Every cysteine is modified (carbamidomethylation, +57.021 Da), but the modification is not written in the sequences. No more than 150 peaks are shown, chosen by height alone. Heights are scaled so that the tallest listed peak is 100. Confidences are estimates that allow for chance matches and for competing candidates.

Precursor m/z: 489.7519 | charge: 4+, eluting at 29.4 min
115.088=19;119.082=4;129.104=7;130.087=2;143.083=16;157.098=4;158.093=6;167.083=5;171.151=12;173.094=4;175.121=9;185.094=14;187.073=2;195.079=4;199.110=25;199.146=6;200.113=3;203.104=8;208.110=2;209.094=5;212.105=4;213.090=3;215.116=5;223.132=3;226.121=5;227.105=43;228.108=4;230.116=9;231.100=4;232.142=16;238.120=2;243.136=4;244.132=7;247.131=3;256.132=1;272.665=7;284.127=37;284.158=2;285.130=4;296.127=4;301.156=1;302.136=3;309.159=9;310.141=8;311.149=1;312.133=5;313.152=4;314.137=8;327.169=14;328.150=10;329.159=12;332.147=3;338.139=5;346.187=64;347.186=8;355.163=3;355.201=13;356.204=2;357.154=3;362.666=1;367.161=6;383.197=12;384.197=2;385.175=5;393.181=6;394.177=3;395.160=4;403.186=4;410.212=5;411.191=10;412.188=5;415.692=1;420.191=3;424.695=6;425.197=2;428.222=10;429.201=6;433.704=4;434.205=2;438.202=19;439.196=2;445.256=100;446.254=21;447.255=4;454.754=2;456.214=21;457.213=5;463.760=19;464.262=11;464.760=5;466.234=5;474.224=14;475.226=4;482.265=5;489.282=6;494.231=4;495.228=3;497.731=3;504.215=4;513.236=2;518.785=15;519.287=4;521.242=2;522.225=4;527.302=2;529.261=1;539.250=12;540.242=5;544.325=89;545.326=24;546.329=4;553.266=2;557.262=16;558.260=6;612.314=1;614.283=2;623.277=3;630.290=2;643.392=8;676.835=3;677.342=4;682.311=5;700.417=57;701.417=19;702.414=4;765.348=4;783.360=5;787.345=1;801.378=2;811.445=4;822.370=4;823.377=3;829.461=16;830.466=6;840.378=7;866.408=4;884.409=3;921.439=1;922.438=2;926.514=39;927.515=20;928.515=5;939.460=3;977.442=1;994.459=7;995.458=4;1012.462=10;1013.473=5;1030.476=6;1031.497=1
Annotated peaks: y1 +R = 175.121; y2 +G = 232.142; y3 +N = 346.187; y4 +V = 445.256; y4++ = 223.132; y5 +V = 544.325; y5++ = 272.665; y6 +V = 643.392; y7 +G = 700.417; y8 +E = 829.461; y9 +P = 926.514; y9++ = 463.760; b2 +AA = 143.083; b3 +T = 244.132; b5 +TE = 474.224; b8 +PET = 801.378; b10 +TQ = 1030.476; y1-NH3 = 158.093; y2-NH3 = 215.116; y3-NH3 = 329.159; y5-NH3 = 527.302; y8-H2O = 811.445; y9-H2O++ = 454.754; y10-H2O++ = 518.785; b3-H2O = 226.121; b4-H2O = 327.169; b5-H2O = 456.214; b6-H2O = 553.266; b7-H2O = 682.311; b8-H2O = 783.360; b9-H2O = 884.409; b10-H2O = 1012.462; a2 = 115.088; int GV-CO = 129.104; int GV = 157.098; int VV-CO = 171.151; int AT = 173.094; int TT-H2O = 185.094; int EG = 187.073; int EP-CO = 199.110; int VV = 199.146; int TT = 203.104; int EP-H2O = 209.094; int TQ-H2O = 212.105; int TE-H2O = 213.090; int EP = 227.105; int TQ = 230.116; int TE = 231.100; int PEG = 284.127; int TTE-H2O = 314.137; int TTE = 332.147; int QPE = 355.163; int PEGV = 383.197; int ATTE = 403.186; int QPEG = 412.188; int TTEP = 429.201; int PEGVV = 482.265; int PETTQ = 557.262; int EP-CO M+1 = 200.113; int EP M+1 = 228.108; int PEG M+1 = 285.130; int PEGV M+1 = 384.197; b5-H2O M+1 = 457.213; y9++ M+1 = 464.262; y9++ M+2 = 464.760; b5 M+1 = 475.226; y10-H2O++ M+1 = 519.287; y5 M+1 = 545.326; y5 M+2 = 546.329; int PETTQ M+1 = 558.260; y7 M+1 = 701.417; y7 M+2 = 702.414; y8 M+1 = 830.466; y9 M+1 = 927.515; y9 M+2 = 928.515; b10-H2O M+1 = 1013.473
Best match: AATTEPETTQPEGVVVNGR
Estimated confidence: firm, 99%
Modifications: none; Monoisotopic mass: 1954.9596 Da; Mass error: +9.6 ppm; Share of listed intensity explained: 75%; Cleavages seen: 13 of 18; Source protein: Beta-adducin (ADD2, P35612); Location: 634-652; Residues the ladder does not order: T4-E5, P6-T8, T9-Q10

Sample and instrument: The sample analysed here came from Homo sapiens. Digestion: trypsin. Acquired with HCD fragmentation.